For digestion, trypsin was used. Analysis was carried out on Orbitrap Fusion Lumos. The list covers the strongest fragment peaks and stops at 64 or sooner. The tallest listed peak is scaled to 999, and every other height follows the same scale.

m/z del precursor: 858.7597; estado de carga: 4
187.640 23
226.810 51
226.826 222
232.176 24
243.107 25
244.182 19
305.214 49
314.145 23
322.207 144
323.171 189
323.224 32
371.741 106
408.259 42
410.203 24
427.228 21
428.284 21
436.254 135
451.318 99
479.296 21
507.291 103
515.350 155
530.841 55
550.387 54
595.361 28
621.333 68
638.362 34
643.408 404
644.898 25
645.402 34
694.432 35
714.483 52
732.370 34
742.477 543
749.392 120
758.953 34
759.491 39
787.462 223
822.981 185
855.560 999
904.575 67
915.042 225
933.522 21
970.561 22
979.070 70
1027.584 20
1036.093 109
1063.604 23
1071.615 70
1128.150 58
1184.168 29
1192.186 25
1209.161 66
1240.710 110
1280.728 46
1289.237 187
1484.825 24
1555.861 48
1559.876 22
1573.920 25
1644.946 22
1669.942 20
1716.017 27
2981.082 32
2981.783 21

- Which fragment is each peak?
  451.318 → y1 +K[TMTpro]
550.387 → y2 +V
904.575 → y6
530.841 → y7++ +R
595.361 → y8++ +E
644.898 → y9++ +V
694.432 → y10++ +V
758.953 → y11++ +E
1573.920 → y12 +G
787.462 → y12++
1644.946 → y13 +A
822.981 → y13++
915.042 → y15++ +IA
979.070 → y16++ +Q
1036.093 → y17++ +N
1071.615 → y18++ +A
1128.150 → y19++ +L
1192.186 → y20++ +Q
1240.710 → y21++ +P
1289.237 → y22++ +P
515.350 → b2 +[TMTpro]-PI
643.408 → b3 +Q
742.477 → b4 +V
855.560 → b5 +L
970.561 → y16-NH3++
1027.584 → y17-NH3++
1280.728 → y22-NH3++
714.483 → a4
243.107 → int(NQ)
314.145 → int(ANQ)
323.171 → int(PPQ)
427.228 → int(QLAN)
436.254 → int(LPPQ)
507.291 → int(PPQLA)
621.333 → int(PPQLAN)
305.214 → whole tag
645.402 → y9++ isotope

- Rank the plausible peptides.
  [TMTpro]-PIQVLPPQLANQIAAGEVVERPASVVK[TMTpro]
Est. probability: 99%

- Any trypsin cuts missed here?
  It has none.